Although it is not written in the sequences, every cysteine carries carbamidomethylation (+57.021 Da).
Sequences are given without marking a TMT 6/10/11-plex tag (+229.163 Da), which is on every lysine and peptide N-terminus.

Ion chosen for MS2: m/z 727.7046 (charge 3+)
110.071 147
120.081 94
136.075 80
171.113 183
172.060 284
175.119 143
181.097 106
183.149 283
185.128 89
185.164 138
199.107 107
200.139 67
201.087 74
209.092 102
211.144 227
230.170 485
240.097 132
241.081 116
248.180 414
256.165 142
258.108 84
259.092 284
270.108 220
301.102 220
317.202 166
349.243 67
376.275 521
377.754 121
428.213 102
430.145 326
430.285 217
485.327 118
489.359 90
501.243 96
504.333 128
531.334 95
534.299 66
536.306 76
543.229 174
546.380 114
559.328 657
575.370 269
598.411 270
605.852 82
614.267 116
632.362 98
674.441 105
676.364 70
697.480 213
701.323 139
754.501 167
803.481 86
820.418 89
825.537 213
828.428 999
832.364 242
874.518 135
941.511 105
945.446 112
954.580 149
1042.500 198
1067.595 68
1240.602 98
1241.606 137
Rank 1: SIEPGDIPTPLMAEYYR (confidence 99%)
Calculated monoisotopic mass: 2180.1026 Da; Precursor mass error: -4.9 ppm; Intensity explained: 36%; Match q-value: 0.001; Measured neutral mass: 2180.092 Da
Assigned peaks:
ion	m/z
imm. Y	136.08
y1	175.12
cleaved tag	230.17
PGD internal	270.11
b1	317.20
b2	430.29
y3	501.24
a3	531.33
b3	559.33
y5	701.32
b6	828.43
y6	832.36
b7	941.51
y7	945.45
y8	1042.50
y10	1240.60
y10 isotope	1241.61

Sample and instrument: The digestion used trypsin.